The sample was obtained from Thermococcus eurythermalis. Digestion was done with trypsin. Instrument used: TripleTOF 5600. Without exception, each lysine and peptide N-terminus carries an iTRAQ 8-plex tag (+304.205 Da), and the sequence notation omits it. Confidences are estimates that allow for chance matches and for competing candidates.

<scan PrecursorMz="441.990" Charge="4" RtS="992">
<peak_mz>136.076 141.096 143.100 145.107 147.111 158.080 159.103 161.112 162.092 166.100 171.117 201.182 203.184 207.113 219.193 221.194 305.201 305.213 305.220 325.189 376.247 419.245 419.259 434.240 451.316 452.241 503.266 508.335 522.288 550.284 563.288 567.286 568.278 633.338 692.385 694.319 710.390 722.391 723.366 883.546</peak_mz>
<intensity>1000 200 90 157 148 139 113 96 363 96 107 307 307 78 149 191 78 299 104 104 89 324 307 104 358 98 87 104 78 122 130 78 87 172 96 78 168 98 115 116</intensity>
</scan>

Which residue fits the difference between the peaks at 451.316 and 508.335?
Observed 57.019, residue mass 57.021, matched to glycine (G).

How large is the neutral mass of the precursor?
The m/z less the proton mass (1.00728), all multiplied by 4, is 1763.931 Da.

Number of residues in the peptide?
Residues: 11.

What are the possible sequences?
  NMTAVAYSDGK (99%)

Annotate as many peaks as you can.
ion	m/z
immonium Y	136.08
tag ion	305.21
b1	419.26
y1	451.32
y2	508.34
y7^2	522.29
b2	550.28
b3-18	633.34
y4-18	692.39
y4	710.39
b4	722.39

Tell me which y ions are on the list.
y1, y2, y4 and y7.

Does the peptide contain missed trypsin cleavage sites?
No.